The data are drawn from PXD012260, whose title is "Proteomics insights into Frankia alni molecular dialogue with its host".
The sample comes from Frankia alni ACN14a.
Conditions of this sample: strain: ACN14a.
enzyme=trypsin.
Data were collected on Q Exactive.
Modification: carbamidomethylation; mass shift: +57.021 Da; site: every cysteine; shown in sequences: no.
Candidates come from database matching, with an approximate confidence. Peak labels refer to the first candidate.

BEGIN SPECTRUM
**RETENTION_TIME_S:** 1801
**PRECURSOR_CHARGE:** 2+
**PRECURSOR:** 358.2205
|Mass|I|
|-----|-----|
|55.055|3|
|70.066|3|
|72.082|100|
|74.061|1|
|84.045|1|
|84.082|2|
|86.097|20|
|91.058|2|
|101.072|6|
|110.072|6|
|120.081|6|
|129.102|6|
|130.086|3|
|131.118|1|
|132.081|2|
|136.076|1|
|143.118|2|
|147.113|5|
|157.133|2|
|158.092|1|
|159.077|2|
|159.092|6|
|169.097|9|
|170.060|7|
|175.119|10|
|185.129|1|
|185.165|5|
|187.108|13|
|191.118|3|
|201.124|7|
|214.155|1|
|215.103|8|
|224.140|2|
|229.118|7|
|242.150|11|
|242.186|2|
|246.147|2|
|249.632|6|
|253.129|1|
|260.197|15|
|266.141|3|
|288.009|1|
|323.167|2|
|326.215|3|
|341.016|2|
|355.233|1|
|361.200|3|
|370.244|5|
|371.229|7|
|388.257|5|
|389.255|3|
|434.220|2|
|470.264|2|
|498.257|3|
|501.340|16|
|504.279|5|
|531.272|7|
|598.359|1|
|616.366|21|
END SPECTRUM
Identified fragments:
| m/z | ion |
|---|---|
| 72.082 | Imm-V |
| 84.045 | Imm-E-H2O |
| 84.082 | Imm-K-NH3 |
| 86.097 | Imm-L/I |
| 129.102 | y1-H2O |
| 130.086 | y1-NH3 |
| 147.113 | y1 |
| 187.108 | y2-NH3 |
| 201.124 | a2 |
| 229.118 | b2 |
| 598.359 | y6-H2O |
| 616.366 | y6 |
Top hit: VEIVAGK
Confidence: moderate